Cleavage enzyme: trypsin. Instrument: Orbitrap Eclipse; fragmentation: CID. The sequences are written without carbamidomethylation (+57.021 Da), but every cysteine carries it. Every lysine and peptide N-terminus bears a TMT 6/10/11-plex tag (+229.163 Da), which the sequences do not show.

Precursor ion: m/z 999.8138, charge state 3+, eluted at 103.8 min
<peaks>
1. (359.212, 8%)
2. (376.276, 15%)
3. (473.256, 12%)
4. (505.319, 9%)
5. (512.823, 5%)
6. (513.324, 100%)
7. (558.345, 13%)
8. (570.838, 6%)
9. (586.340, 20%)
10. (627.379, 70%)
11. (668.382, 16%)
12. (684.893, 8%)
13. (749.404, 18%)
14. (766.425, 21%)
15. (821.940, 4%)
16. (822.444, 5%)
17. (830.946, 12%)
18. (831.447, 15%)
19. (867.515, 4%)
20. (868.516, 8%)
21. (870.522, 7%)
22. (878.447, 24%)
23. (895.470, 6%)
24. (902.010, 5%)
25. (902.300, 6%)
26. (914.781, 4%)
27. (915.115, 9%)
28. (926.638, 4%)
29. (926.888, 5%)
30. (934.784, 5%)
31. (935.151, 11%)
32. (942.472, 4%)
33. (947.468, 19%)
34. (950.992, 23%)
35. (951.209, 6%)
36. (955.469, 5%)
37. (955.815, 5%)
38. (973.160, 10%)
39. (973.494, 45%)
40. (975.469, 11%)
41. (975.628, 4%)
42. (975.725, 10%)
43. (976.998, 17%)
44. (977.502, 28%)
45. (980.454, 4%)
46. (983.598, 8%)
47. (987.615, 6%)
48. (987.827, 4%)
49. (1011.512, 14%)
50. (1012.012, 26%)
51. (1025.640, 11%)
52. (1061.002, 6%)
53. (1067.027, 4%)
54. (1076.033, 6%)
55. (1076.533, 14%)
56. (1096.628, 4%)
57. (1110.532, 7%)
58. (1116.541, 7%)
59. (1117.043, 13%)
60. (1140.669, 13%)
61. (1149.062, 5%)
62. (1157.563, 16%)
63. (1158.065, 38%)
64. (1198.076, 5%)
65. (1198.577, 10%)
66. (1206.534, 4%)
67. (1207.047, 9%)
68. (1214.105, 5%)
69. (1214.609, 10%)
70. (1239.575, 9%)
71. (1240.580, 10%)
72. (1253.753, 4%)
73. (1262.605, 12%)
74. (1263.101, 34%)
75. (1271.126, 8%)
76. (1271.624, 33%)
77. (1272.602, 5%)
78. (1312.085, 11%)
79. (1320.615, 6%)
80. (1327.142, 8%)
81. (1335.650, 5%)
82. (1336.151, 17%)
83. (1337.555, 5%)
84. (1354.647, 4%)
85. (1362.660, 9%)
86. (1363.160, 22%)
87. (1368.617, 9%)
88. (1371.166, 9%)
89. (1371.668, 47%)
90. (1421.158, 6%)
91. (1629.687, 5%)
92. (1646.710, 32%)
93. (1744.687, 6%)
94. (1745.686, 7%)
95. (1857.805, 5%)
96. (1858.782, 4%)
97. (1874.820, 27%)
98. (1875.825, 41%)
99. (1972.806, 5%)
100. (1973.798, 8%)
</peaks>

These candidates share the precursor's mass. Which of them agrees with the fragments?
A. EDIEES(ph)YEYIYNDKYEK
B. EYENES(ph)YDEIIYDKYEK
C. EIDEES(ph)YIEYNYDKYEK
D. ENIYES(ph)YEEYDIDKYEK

Answer: D
Matched b and y fragment ions: 10 for A, 10 for B, 9 for C and 23 for D.

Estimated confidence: very high
Fragment annotation:
- 376.276: y1 +K
- 505.319: y2 +E
- 668.382: y3 +Y
- 1025.640: y4 +K
- 513.324: y4^2
- 1140.669: y5 +D
- 570.838: y5^2
- 1253.753: y6 +I
- 627.379: y6^2
- 684.893: y7^2 +D
- 766.425: y8^2 +Y
- 830.946: y9^2 +E
- 895.470: y10^2 +E
- 976.998: y11^2 +Y
- 1263.101: y15^2
- 359.212: b1 +E
- 473.256: b2 +N
- 586.340: b3 +I
- 749.404: b4 +Y
- 878.447: b5 +E
- 1337.555: b8 +S(ph)YE
- 1744.687: b11 +EYD
- 1972.806: b13 +ID
- 821.940: y9-H2O^2
- 1011.512: y12-H3PO4^2
- 1076.033: y13-H3PO4^2
- 1157.563: y14-H3PO4^2
- 1214.105: y15-H3PO4^2
- 1271.126: y16-H3PO4^2
- 947.468: b6-H3PO4
- 1110.532: b7-H3PO4
- 1239.575: b8-H3PO4
- 1368.617: b9-H3PO4
- 1646.710: b11-H3PO4
- 1874.820: b13-H3PO4
- 1116.541: b14-H3PO4^2
- 1198.076: b15-H3PO4^2
- 1262.605: b16-H3PO4^2
- 558.345: a3
- 822.444: y9-H2O^2+i
- 831.447: y9^2+i
- 977.502: y11^2+i
- 1012.012: y12-H3PO4^2+i
- 1076.533: y13-H3PO4^2+i
- 1117.043: b14-H3PO4^2+i
- 1158.065: y14-H3PO4^2+i
- 1198.577: b15-H3PO4^2+i
- 1214.609: y15-H3PO4^2+i
- 1240.580: b8-H3PO4+i
- 1745.686: b11+i
- 1875.825: b13-H3PO4+i
- 1973.798: b13+i